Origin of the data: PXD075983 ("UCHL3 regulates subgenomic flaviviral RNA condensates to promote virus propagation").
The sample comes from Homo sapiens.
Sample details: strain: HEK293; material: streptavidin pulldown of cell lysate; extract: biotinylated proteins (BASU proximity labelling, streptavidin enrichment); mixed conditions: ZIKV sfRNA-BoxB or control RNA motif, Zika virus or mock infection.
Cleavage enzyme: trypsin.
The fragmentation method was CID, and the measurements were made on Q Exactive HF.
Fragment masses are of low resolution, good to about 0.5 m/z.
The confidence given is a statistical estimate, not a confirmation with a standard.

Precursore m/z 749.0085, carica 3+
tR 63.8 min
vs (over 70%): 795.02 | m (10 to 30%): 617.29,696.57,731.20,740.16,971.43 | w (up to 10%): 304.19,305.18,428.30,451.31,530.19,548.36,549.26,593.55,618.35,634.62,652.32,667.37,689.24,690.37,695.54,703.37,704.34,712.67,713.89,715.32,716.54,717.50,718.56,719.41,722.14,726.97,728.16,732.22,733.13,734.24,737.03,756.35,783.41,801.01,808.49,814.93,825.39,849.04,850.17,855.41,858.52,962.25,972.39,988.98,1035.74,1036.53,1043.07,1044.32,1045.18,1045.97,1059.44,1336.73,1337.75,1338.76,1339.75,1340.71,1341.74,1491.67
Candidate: [TMTpro]-C[Carbamidomethyl]QYVGNC[Carbamidomethyl]SFAHSPEER
Probability: 99%
Alternative assignments: none found
PTMs: a TMTpro tag on the N-terminus, carbamidomethylation on C1 and carbamidomethylation on C7; Elemental formula: C88[13C]7H142N26[15N]2O31S2; Matched intensity: 20%; Bonds covered: 9 of 15; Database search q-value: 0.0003; Order not fixed by the main ion series: C1-Y3, N6-C7, S8-F9, P13-E14, E15-R16
Annotated peaks: 617.29 [y5], 971.43 [b14²⁺], 530.19 [y4 or y9²⁺], 855.41 [b4], 858.52 [b12²⁺], 825.39 [y7], 304.19 [y2], 814.93 [b11²⁺], 756.35 [b3], 1491.67 [b10], 1059.44 [y9], 618.35 [y5 M+1], 667.37 [y11²⁺]